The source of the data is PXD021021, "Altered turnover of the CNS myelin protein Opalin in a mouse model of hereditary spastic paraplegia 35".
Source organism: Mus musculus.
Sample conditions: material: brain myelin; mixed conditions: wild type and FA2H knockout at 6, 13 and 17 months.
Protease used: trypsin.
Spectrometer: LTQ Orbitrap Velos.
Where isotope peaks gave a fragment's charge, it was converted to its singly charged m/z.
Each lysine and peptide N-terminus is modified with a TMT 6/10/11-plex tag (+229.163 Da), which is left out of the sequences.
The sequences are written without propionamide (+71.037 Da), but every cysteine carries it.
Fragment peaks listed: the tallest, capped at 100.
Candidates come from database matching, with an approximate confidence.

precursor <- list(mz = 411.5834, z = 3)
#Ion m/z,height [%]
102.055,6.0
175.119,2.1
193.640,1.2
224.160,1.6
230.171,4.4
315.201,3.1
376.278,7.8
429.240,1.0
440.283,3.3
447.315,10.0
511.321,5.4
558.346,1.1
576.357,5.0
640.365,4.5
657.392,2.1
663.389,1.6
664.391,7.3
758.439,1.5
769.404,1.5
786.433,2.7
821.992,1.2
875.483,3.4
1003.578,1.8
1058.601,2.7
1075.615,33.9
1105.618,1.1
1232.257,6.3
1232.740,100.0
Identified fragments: imm. E (102.055) | b1^2 (193.640) | y2^2 (224.160) | intact tag (230.171) | y1 (376.278) | b6^2 (429.240) | b2-NH3 (440.283) | y2 (447.315) | b3-NH3 (511.321) | y3-H2O (558.346) | y3 (576.357) | b4-NH3 (640.365) | b4 (657.392) | a5 (758.439) | b5-NH3 (769.404) | b5 (786.433) | precursor (1232.740)
Peptide: RAAEEAK
ID confidence: very high, 99%
PTMs: only the fixed ones
Formula: C47[13C]8H95N13[15N]2O16
Calculated mass: 1231.7290 Da
Precursor error: -0.5 ppm
Intensity explained: 71%
Cleavages seen: 4 of 6
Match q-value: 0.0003
Species: Mus musculus